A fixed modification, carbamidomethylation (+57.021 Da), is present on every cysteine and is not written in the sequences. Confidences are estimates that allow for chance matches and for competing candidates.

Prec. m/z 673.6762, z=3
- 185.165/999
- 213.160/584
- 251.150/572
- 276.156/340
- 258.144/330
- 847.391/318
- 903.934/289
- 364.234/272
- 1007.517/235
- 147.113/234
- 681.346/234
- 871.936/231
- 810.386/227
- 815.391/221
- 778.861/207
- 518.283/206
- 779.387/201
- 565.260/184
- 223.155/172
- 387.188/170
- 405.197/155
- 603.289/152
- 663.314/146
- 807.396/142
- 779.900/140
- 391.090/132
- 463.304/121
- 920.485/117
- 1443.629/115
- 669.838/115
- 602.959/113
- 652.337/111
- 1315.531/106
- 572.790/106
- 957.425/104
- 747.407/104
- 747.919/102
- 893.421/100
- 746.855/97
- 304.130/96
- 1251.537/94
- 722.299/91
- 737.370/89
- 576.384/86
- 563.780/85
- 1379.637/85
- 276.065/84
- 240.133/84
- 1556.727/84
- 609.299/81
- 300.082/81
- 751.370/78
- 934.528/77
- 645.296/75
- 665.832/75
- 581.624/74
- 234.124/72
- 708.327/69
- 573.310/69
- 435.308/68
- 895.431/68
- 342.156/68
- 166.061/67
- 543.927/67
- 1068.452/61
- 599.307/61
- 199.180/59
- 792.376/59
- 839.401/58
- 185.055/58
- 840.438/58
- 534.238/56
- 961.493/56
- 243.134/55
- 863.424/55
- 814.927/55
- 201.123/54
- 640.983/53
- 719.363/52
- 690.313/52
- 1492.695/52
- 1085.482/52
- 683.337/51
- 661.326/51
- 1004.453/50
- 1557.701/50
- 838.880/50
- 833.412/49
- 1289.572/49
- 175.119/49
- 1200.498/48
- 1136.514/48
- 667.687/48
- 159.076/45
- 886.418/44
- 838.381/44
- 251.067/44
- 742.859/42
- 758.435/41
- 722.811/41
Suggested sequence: VILHLKDDQM(+15.99)EYLEEK
Match confidence: confident
Modifications: oxidation on M10; Chemical formula: C89H143N21O30S; Precursor mass error: +1.8 ppm; Matched intensity: 66%; Backbone bonds with an ion: 14 of 15; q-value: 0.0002; Neutral mass: 2018.007 Da; Order not fixed by the main ion series: V1-I2
Assigned peaks: 147.113 is y1 | 185.165 is a2 | 213.160 is b2 | 223.155 is int(LH-CO) | 243.134 is int(LE) | 251.150 is int(LH) | 258.144 is y2-H2O | 276.156 is y2 | 364.234 is int(ILH) | 387.188 is y3-H2O | 405.197 is y3 | 435.308 is a4 | 463.304 is b4 | 518.283 is y4 | 534.238 is y8-H2O++ | 565.260 is y13+++ | 576.384 is b5 | 602.959 is y14+++ | 603.289 is y14+++ 13C | 652.337 is parent-CH4SO+++ | 661.326 is b11-NH3++ | 669.838 is b11++ | 681.346 is y5 | 742.859 is b12-NH3++ | 751.370 is b12++ | 778.861 is y12++ | 792.376 is y6-H2O | 810.386 is y6 | 815.391 is y13-CH4SO++ | 838.381 is y13-H2O++ | 838.880 is y13-NH3++ | 847.391 is y13++ | 863.424 is b14-H2O++ | 871.936 is y14-CH4SO++ | 893.421 is y7-CH4SO | 903.934 is y14++ | 934.528 is b8 | 957.425 is y7 | 1068.452 is y8-NH3 | 1085.482 is y8 | 1136.514 is y9-CH4SO | 1200.498 is y9 | 1251.537 is y10-CH4SO | 1315.531 is y10 | 1379.637 is y11-CH4SO | 1443.629 is y11 | 1556.727 is y12

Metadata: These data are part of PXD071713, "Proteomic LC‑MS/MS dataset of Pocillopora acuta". The sample under study is from Pocillopora acuta. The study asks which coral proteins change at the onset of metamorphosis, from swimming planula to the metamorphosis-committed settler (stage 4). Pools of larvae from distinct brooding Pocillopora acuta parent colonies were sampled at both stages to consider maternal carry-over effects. Sample conditions: material: whole larvae (pool of 10); time: planula larva. Proteolysis was carried out with trypsin. Acquisition: HCD on Q Exactive HF.